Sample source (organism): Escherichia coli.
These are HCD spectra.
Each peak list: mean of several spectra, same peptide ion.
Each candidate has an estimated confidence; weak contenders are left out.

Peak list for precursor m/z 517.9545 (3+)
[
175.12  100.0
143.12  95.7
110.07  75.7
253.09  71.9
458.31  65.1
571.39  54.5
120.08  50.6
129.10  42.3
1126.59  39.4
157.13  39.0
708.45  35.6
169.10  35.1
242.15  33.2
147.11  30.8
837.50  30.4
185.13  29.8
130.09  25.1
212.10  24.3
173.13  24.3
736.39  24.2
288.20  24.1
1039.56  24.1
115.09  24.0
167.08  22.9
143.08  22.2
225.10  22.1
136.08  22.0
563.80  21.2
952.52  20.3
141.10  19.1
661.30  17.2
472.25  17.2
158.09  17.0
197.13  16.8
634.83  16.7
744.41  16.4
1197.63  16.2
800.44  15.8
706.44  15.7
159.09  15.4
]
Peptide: IGIAASSDEHLGLLR (confidence 0.99)
Modifications: none; Elemental formula: C67H114N20O22; Theoretical neutral mass: 1550.8417 Da; Explained intensity: 60%; Bond coverage: 11 of 14; Protein match: Multiphosphoryl transfer protein (fruB, P69811); Position in protein: 97-111; Protein's organism: Escherichia coli; Order not fixed by the main ion series: I1-I3, G12-L13
Peak annotations: 110.07 [imm. H], 115.09 [internal-AA-CO], 143.08 [internal-AA], 143.12 [a2], 157.13 [internal-IA-CO], 158.09 [y1-NH3], 175.12 [y1], 185.13 [internal-IA], 242.15 [internal-GIA], 288.20 [y2], 458.31 [y4], 563.80 [y10++], 571.39 [y5], 634.83 [y12++], 708.45 [y6], 837.50 [y7], 952.52 [y8], 1039.56 [y9], 1126.59 [y10], 1197.63 [y11]